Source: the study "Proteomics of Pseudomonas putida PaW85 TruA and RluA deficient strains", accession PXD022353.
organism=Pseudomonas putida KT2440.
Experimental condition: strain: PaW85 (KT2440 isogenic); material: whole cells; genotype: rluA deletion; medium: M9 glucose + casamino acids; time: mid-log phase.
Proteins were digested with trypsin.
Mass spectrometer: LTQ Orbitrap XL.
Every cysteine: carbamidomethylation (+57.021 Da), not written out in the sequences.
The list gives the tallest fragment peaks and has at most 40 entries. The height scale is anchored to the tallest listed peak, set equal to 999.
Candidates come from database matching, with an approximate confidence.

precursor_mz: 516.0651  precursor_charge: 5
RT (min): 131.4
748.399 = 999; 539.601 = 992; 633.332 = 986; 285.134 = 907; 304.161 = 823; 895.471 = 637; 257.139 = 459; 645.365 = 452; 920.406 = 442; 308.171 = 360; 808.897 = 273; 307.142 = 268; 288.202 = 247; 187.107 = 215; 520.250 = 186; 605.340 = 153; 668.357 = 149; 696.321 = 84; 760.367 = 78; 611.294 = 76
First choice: GIHPDLIDVPKDEVKPEQFDER (probable)
Formula: C114H178N30O38
Theoretical neutral mass: 2575.2918 Da
Error: -1.1 ppm
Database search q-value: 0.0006
Organism: Pseudomonas putida
Order not shown by the fragments: G1-H3, P4-D5, I7-V9, D12-K15, P16-D20, E21-R22
Ion assignments: {"y2": 304.16, "b3": 308.17, "b5": 520.25, "y13 3+": 539.60, "a6": 605.34, "b6": 633.33, "y11 2+": 696.32, "y12 2+": 760.37, "y13 2+": 808.90, "y7": 920.41}